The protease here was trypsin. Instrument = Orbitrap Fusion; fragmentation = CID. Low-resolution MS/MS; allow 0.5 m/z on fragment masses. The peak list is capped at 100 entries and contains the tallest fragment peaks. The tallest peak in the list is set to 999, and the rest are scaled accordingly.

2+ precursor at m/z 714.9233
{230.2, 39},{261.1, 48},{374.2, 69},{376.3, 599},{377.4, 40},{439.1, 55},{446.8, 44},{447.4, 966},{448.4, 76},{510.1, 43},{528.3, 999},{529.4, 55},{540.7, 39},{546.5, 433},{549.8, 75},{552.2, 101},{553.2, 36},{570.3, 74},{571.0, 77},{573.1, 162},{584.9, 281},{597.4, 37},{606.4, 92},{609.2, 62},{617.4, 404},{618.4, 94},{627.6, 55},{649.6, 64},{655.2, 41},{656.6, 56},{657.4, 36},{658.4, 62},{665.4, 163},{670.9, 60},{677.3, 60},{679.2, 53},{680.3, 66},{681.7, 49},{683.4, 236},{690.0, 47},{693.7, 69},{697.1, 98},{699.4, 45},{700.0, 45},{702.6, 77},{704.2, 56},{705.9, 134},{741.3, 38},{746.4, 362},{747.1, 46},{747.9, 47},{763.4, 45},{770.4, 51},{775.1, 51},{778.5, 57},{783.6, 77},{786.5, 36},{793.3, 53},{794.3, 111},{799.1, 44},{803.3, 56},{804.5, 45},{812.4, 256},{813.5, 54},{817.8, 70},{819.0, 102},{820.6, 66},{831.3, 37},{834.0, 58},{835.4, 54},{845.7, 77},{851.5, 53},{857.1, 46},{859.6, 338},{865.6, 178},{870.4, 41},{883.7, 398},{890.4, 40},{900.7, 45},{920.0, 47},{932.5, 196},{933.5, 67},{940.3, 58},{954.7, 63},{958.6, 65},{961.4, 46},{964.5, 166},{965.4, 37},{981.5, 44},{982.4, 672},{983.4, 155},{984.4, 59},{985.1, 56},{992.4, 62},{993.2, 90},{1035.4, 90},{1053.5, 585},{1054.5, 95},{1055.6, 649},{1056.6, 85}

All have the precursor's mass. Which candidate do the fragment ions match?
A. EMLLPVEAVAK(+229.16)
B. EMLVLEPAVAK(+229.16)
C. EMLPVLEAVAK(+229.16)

C fits best.

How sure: very strong
Explained peaks: y(8)++ or y(3)-H2O (528.3), y(2) (447.4), b(9) (982.4), y(8) (1055.6), y(1) (376.3), b(10) (1053.5), y(3) (546.5), y(4) (617.4), y(5) (746.4), y(6) (859.6), y(9)++ (584.9), b(7) (812.4), b(6) (683.4), b(9)-H2O (964.5), b(6)-H2O (665.4), b(9) iso1 (983.4), p-H2O++ (705.9), b(5)-H2O (552.2), b(10) iso1 (1054.5), y(4) iso1 (618.4), b(10)-H2O (1035.4), y(8) iso1 (1056.6), y(2) iso1 (448.4), b(5) (570.3), b(3) (374.2), y(7) (958.6), b(7) iso1 (813.5), b(2) (261.1), y(1) iso1 (377.4), b(9)-H2O iso1 (965.4), b(5)-H2O iso1 (553.2)